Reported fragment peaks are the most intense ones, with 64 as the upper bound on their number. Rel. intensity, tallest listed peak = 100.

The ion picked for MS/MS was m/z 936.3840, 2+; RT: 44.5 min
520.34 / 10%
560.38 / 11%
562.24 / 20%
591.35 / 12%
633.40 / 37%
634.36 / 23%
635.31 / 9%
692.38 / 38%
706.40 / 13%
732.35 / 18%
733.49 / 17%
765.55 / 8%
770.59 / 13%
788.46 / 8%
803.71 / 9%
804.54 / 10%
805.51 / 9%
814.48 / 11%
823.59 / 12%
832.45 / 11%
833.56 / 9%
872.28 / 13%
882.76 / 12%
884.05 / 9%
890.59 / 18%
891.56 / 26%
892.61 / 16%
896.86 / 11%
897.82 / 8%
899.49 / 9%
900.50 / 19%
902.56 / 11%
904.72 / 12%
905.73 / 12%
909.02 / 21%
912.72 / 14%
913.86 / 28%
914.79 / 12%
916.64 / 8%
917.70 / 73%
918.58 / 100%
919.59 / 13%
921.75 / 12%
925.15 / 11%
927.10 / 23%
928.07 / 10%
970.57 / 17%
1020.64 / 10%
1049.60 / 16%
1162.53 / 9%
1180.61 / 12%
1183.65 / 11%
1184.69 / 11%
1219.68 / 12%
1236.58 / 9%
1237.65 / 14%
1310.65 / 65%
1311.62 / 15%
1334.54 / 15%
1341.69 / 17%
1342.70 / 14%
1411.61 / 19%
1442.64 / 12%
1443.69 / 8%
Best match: [Formyl]-ESSETPDQFMTADETR - 65%; ES[Formyl]SETPDQFMTADETR - 20%
The fragments leave the site open.
Protein: CD44 antigen (CD44, P16070) | Location: 716-731 | Protein's organism: Homo sapiens
Peaks accounted for under the best match:
- y4+, 520.34
- b5+, 562.24
- y5+, 591.35
- y6+, 692.38
- y12++, 706.40
- y14++, 814.48
- y8+, 970.57
- b9+, 1049.60
- b10-H2O+, 1162.53
- b10+, 1180.61
- y11+, 1310.65
- y11+ 13C, 1311.62
- b12-H2O+, 1334.54
- y12+, 1411.61

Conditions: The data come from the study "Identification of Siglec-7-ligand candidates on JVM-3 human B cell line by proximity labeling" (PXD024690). Sample from Homo sapiens. Conditions of this sample: strain: JVM-3; material: cells; treatment: Siglec-7(R124A)-Fc binding-deficient control bait; extract: streptavidin pull-down of proximity-biotinylated proteins. The digestion used trypsin. Fragmentation by CID; spectra measured on LTQ Orbitrap Elite. Low-resolution MS/MS; allow 0.5 m/z on fragment masses.